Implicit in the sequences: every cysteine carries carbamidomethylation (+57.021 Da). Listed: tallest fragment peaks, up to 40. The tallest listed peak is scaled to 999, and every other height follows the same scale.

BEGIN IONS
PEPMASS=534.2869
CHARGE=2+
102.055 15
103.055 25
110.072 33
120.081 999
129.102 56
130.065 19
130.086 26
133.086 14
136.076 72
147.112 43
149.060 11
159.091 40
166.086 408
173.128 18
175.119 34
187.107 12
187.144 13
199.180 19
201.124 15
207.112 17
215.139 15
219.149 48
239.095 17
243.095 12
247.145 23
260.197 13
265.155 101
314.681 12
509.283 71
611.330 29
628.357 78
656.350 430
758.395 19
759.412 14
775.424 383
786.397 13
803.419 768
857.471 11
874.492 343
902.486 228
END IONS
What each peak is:
| m/z | ion |
|---|---|
| 166.086 | y1 |
| 265.155 | y2 |
| 509.283 | b5 |
| 656.350 | b6 |
| 803.419 | b7 |
| 902.486 | b8 |
| 247.145 | y2-H2O |
| 786.397 | b7-NH3 |
| 628.357 | a6 |
| 775.424 | a7 |
| 874.492 | a8 |
| 120.081 | imm. F |
Best candidate: RPPSAFFVF
Assignment confidence: secure, 98%
Monoisotopic mass: 1066.5600 Da
Mass error: -0.7 ppm
Explained intensity: 85%
Precursor neutral mass: 1066.559 Da

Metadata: The material is from Danio rerio. Experimental condition: material: larval heads. Enzyme: trypsin. Data were collected on Q Exactive. Charge deconvolution was applied to those fragments whose charge was readable.